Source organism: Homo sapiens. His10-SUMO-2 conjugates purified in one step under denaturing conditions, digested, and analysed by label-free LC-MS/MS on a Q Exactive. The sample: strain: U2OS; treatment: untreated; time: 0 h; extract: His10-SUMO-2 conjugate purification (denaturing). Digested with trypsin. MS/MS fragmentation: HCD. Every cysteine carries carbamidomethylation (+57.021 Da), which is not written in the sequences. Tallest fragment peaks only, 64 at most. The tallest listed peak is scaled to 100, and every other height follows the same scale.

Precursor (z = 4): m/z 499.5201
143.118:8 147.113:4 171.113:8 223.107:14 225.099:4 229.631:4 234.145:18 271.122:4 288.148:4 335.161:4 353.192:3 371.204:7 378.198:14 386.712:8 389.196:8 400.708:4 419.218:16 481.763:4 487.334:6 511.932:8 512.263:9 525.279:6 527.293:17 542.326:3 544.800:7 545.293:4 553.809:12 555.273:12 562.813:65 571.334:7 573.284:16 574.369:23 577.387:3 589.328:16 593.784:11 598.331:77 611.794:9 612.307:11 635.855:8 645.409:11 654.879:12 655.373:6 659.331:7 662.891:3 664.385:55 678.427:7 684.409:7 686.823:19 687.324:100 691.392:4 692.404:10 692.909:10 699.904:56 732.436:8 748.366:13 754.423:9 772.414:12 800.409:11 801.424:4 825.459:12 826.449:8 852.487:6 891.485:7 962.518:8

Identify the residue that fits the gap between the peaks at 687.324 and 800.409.
A gap of 113.085 fits leucine or isoleucine (L/I), residue mass 113.084.

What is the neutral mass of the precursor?
1994.051 Da [(m/z − 1.00728) × 4].

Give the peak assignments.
[(147.113, "y1"), (234.145, "y2"), (371.204, "y3"), (612.307, "y6"), (826.449, "y8"), (527.293, "y10^2"), (562.813, "y11^2"), (598.331, "y12^2"), (654.879, "y13^2"), (288.148, "b2"), (389.196, "b3"), (573.284, "b5"), (687.324, "b6"), (800.409, "b7"), (400.708, "b7^2"), (353.192, "y3-H2O"), (553.809, "y11-H2O^2"), (589.328, "y12-H2O^2"), (271.122, "b2-NH3"), (555.273, "b5-H2O"), (335.161, "b6-H2O^2"), (659.331, "a6"), (772.414, "a7"), (225.099, "internal SH")]

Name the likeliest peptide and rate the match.
MRTPSNLAAARLTGPSHSK
Chance of being right: 0.99
Another precursor seems to contribute: LPRPLTSSASAIRK, charge 3, m/z 499.63; its peaks: y4 487.334, y5 574.369, y6 645.409, b6 678.427, y7 732.436